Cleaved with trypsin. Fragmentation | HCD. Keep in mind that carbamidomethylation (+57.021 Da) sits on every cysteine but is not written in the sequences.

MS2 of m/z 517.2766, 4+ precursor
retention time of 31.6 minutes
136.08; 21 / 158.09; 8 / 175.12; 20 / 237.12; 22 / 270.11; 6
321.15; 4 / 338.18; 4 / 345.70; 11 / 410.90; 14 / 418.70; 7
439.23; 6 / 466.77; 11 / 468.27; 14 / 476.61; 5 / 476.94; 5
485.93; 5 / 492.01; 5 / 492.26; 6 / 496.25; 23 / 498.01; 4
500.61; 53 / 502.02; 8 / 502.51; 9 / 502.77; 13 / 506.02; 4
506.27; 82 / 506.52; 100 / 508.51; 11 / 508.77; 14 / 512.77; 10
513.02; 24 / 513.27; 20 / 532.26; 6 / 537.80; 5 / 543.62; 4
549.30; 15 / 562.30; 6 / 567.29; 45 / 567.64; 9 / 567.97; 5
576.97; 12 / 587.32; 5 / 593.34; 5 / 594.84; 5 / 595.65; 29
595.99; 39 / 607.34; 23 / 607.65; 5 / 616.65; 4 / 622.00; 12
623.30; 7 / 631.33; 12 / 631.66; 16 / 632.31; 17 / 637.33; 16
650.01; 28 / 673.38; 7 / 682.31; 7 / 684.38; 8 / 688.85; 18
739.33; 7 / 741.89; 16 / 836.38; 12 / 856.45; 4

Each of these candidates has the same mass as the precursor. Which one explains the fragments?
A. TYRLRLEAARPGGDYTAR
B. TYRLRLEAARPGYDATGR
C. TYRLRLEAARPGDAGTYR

Answer: C

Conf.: near certain
Peak assignments:
136.08 → Y immonium
158.09 → y1-NH3
175.12 → y1
237.12 → a2
270.11 → internal PGD
321.15 → y2-NH3
338.18 → y2
345.70 → b5++
410.90 → b10+++
418.70 → y8++
439.23 → y3
466.77 → b7++
492.01 → y17++++
492.26 → y17++++ iso1
496.25 → y4
500.61 → b13+++
512.77 → precursor-H2O++++
513.02 → precursor-NH3++++
513.27 → precursor-NH3++++ iso1
532.26 → y10++
537.80 → b9++
549.30 → y15+++
567.29 → y5
576.97 → b16+++
607.34 → b10-NH3++
623.30 → y12-H2O++
631.33 → b17+++
631.66 → b17+++ iso1
632.31 → y12++
673.38 → b5-NH3
682.31 → y6
684.38 → b12-NH3++
688.85 → y13++
739.33 → y7
741.89 → b13-NH3++
836.38 → y8
856.45 → b16-NH3++